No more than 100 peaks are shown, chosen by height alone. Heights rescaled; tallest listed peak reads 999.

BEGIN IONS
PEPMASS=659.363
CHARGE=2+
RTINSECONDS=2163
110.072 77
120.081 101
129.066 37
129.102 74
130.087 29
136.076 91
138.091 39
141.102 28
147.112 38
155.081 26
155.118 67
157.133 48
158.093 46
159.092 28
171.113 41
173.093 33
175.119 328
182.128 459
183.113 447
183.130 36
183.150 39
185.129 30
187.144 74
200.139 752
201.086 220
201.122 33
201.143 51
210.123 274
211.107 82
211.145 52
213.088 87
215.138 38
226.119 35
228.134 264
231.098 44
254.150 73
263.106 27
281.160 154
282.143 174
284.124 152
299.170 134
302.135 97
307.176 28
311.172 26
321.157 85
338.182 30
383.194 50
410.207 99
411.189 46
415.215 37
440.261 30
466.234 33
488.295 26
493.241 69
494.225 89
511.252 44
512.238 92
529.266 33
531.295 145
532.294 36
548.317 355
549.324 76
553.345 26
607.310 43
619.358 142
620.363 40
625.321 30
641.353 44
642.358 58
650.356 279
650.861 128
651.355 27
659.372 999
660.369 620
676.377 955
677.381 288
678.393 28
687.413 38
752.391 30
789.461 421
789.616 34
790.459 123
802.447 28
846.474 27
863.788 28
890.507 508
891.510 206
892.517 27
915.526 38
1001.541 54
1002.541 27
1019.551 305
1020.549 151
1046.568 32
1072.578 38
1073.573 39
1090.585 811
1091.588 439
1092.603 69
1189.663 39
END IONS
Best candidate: QVAETLGAPLYR [99%]
Formula: C59H96N16O18
Monoisotopic mass: 1316.7089 Da
Matched intensity: 69%
Cleavages seen: 10 of 11
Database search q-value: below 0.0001
Neutral mass: 1316.711 Da
Peak assignments: y1 (175.119) | y2 (338.182) | y4 (548.317) | y5 (619.358) | y6 (676.377) | y7 (789.461) | y8 (890.507) | y9 (1019.551) | y10 (1090.585) | y11 (1189.663) | b2 (228.134) | b3 (299.170) | b5 (529.266) | y1-NH3 (158.093) | y2-NH3 (321.157) | y4-NH3 (531.295) | y9-H2O (1001.541) | y10-H2O (1072.578) | y10-NH3 (1073.573) | b2-H2O (210.123) | b2-NH3 (211.107) | b3-H2O (281.160) | b3-NH3 (282.143) | b4-H2O (410.207) | b4-NH3 (411.189) | b5-H2O (511.252) | b5-NH3 (512.238) | b6-NH3 (625.321) | b8-H2O (752.391) | a2 (200.139) | precursor-H2O²⁺ (650.356) | int GA (129.066) | int VA (171.113) | int AE-CO (173.093) | int PL-CO (183.150) | int TL-CO (187.144) | int AE (201.086) | int PL (211.145) | int ET-H2O (213.088) | int TL (215.138) | int GAP (226.119) | int ET (231.098) | int AET-H2O (284.124) | int AET (302.135) | Imm-Y (136.076) | a2 iso1 (201.143) | y4-NH3 iso1 (532.294) | y4 iso1 (549.324) | y5 iso1 (620.363) | precursor-H2O²⁺ iso1 (650.861) | y6 iso1 (677.381) | y7 iso1 (790.459) | y8 iso1 (891.510) | y8 iso2 (892.517) | y9-H2O iso1 (1002.541) | y9 iso1 (1020.549) | y10 iso1 (1091.588)

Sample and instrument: Protease for the digest: trypsin. Acquisition details: instrument Q Exactive, fragmentation HCD.